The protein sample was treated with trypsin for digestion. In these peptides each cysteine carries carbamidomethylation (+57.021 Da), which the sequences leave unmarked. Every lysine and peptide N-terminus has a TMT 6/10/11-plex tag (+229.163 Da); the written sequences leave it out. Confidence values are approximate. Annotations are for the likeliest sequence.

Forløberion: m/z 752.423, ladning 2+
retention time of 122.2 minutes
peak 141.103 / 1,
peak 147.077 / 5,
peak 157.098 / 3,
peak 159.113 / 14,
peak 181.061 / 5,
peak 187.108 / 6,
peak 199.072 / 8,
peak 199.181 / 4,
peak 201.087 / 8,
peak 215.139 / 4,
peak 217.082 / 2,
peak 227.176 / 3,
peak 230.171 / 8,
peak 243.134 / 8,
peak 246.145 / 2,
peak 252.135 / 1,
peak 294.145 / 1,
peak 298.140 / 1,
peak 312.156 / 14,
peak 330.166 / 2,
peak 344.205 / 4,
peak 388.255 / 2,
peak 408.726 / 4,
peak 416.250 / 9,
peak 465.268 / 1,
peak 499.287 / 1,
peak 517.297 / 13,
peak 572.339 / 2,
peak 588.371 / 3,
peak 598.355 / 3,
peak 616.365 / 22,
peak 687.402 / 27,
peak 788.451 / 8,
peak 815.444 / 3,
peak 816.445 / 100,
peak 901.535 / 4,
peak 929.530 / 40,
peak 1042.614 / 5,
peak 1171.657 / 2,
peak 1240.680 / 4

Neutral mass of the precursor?
Multiplying (m/z − 1.00728) by 2 gives a neutral mass of 1502.831 Da.

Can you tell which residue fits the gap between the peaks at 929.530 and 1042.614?
Delta = 113.084; match: leucine or isoleucine (L/I) (residue mass 113.084).

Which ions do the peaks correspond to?
y2 (147.077) | internal VG (157.098) | internal SV-CO (159.113) | internal SV (187.108) | internal ES-H2O (199.072) | internal IL-CO (199.181) | internal AE (201.087) | internal EI-CO (215.139) | internal ES (217.082) | internal IL (227.176) | intact tag (230.171) | internal EI (243.134) | y3 (246.145) | internal LES-H2O (312.156) | internal LES (330.166) | a1 (388.255) | b1 (416.250) | b2-H2O (499.287) | b2 (517.297) | a3 (588.371) | b3-H2O (598.355) | b3 (616.365) | b4 (687.402) | a5 (788.451) | b5 (816.445) | a6 (901.535) | b6 (929.530) | b7 (1042.614) | b8 (1171.657) | b9-H2O (1240.680)

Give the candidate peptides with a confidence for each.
{"WTVAEILESVGA": "secure"}

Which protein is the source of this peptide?
Small ribosomal subunit protein uS17 (rpsQ, Q31L16), residues 71 to 82.

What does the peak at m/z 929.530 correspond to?
m/z 929.530, ion b6, the first 6 residues (WTVAEI), charge 1+.

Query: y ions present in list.
y2 and y3.

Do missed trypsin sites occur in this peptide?
No missed cleavages.